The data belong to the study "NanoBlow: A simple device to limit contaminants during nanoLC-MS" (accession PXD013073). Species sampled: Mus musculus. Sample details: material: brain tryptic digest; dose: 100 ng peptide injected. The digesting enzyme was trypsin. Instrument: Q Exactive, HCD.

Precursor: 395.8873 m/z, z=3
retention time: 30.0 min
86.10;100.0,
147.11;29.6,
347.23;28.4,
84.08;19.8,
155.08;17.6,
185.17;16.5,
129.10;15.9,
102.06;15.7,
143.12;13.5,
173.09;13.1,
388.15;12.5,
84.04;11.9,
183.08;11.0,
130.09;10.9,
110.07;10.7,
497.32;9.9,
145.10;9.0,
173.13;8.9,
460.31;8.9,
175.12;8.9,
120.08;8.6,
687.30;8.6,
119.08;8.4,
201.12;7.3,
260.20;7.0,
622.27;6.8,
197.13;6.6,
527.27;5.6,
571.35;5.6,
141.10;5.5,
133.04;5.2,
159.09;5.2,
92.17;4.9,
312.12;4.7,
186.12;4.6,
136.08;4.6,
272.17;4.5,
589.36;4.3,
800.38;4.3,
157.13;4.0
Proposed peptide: TC[+57.0215]VTNLPKPR [50%]; PVDDIWSLLK [15%]
Precursor neutral mass: 1184.640 Da
Assignments for the first candidate: 86.10 -> imm. L/I | 84.08 -> imm. K-NH3 | 497.32 -> y4+ | 175.12 -> y1+ | 133.04 -> imm. C(cam) | 272.17 -> y2+